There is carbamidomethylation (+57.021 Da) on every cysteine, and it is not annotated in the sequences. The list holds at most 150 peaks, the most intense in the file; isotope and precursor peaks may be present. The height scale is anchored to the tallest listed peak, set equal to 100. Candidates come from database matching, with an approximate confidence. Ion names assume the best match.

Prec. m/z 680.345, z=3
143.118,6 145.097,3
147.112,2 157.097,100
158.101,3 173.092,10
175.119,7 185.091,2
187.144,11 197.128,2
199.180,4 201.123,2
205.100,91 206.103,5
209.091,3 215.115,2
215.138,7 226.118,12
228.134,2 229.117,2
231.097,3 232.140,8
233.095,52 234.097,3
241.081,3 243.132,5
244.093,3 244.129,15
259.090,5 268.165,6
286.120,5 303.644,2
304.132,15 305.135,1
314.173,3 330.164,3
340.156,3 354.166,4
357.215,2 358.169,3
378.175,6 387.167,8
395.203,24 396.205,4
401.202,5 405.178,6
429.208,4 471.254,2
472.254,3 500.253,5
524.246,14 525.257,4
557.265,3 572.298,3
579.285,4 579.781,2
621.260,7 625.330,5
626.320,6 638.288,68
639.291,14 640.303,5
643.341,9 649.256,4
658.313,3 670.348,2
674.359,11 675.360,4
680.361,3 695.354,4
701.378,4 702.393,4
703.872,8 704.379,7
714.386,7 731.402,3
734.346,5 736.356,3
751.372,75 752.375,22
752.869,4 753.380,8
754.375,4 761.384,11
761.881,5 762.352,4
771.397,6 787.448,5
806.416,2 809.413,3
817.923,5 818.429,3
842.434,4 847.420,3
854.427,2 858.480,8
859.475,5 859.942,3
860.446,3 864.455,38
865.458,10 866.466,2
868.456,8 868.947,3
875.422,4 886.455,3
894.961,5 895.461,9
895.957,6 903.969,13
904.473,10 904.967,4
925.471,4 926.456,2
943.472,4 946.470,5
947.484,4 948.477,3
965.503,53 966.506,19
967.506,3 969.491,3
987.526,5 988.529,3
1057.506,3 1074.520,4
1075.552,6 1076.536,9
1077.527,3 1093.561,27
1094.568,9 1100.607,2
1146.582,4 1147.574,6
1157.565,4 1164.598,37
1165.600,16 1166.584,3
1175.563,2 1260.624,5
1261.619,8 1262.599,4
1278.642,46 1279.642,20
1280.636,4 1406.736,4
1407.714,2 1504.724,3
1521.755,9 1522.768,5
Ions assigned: 205.100 a2+, 751.372 y6+, 638.288 y5+, 965.503 y8+, 233.095 b2+, 1278.642 y11+, 864.455 y7+, 1164.598 y10+, 1093.561 y9+, 395.203 y3+, 752.375 y6+ isotope, 1279.642 y11+ isotope, 966.506 y8+ isotope, 1165.600 y10+ isotope, 244.129 DK internal, 304.132 b3+, 639.291 y5+ isotope, 524.246 y4+, 903.969 y16++, 187.144 TI-CO internal, 761.384 b7+, 865.458 y7+ isotope, 904.473 y16++ isotope, 173.092 AT internal, 1521.755 y13+, 1094.568 y9+ isotope, 1076.536 y9-NH3+, 895.461 y16-NH3++, 387.167 b4-H2O+, 1261.619 y11-NH3+, 703.872 y12++, 753.380 y6+ 2nd isotope, 232.140 y2+, 868.456 y15++, 175.119 y1+, 621.260 y5-NH3+, 704.379 y12++ isotope, 215.138 TI internal, 1147.574 y10-NH3+, 1075.552 y9-H2O+, 378.175 y3-NH3+, 895.957 y16-NH3++ isotope, 405.178 b4+, 1522.768 y13+ isotope, 401.202 ATID internal, 817.923 y14++, 500.253 b5-H2O+, 894.961 y16-H2O++, 1260.624 y11-H2O+, 206.103 a2+ isotope, 946.470 b9+, 734.346 y6-NH3+, 286.120 b3-H2O+, 429.208 b8-H2O++, 1406.736 y12+, 579.285 b11-H2O++, 1157.565 b11-H2O+, 396.205 y3+ isotope, 1074.520 b10+, 1280.636 y11+ 2nd isotope, 875.422 b8+, 695.354 y12-NH3++, 701.378 b13++, 1146.582 y10-H2O+, 904.967 y16++ 2nd isotope, 859.942 y15-NH3++, 809.413 y14-NH3++, 967.506 y8+ 2nd isotope, 234.097 b2+ isotope, 145.097 AT-CO internal, 244.093 NE internal, 358.169 DKN internal, 1504.724 y13-NH3+, 969.491 y17++, 330.164 TID internal, 860.446 y15-NH3++ isotope, 818.429 y14++ isotope, 471.254 IDKN internal, 197.128 TI-H2O internal, 1175.563 b11+, 228.134 LN internal, 201.123 ID-CO internal, 229.117 ID internal, 357.215 IDK internal, 215.115 y2-NH3+, 866.466 y7+ 2nd isotope, 305.135 b3+ isotope
Proposed peptides:
1. TMATIDKNAQTLLNEYGR [confident, 99%]
Cleavages seen: 17 of 17
Protein match: Pyruvate kinase (pyk, A0AAX1K3G1)
Species: Streptococcus mutans
Stretches of unproven order: none

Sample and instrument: organism=Streptococcus mutans serotype C. The sample: material: cytoplasmic membrane; medium: Terleckyj defined medium; genotype: srtA deletion. Enzyme: trypsin. Data acquired on Q Exactive HF.